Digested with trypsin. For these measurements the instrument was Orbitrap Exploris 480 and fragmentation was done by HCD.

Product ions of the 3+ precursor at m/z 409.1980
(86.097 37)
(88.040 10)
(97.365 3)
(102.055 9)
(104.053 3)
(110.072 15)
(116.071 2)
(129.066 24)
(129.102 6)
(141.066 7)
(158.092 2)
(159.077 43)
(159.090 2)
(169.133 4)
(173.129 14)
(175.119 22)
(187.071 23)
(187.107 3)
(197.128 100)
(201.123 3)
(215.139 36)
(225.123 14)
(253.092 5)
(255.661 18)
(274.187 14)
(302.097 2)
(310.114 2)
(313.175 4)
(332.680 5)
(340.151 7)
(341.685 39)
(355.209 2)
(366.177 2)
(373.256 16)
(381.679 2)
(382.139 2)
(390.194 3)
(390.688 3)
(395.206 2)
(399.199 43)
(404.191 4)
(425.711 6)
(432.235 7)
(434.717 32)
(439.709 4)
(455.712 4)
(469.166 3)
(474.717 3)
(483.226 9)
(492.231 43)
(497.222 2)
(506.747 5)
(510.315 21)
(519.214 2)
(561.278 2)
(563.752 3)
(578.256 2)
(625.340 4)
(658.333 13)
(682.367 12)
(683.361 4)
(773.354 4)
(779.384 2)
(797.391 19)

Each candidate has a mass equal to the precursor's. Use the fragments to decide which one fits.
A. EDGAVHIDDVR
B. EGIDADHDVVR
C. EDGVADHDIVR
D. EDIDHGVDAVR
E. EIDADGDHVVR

Candidate E, EIDADGDHVVR. Matched b and y ions by option: 3 for A, 6 for B, 3 for C, 3 for D and 13 for E.

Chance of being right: 99%
Peak assignments: 159.077: internal DA-CO; 399.199: y(7)²⁺; 492.231: y(9)²⁺; 341.685: y(6)²⁺; 86.097: immonium L/I; 215.139: a(2); 434.717: y(8)²⁺; 187.071: internal DA; 175.119: y(1); 510.315: y(4); 797.391: y(7); 255.661: y(4)²⁺; 373.256: y(3); 110.072: immonium H; 225.123: b(2)-H2O; 274.187: y(2); 682.367: y(6); 88.040: immonium D; 102.055: a(1); 483.226: y(9)-H2O²⁺; 340.151: b(3)-H2O; 425.711: y(8)-H2O²⁺; 253.092: internal DH; 332.680: y(6)-H2O²⁺; 625.340: y(5); 313.175: y(5)²⁺; 390.688: y(7)-NH3²⁺; 390.194: y(7)-H2O²⁺; 302.097: internal DAD; 310.114: internal GDH; 158.092: y(1)-NH3; 779.384: y(7)-H2O
Probable second peptide in the scan: TSEHDPEWAR [z=3] - 432.235: y(3); 561.278: y(4); 658.333: y(5); 773.354: y(6)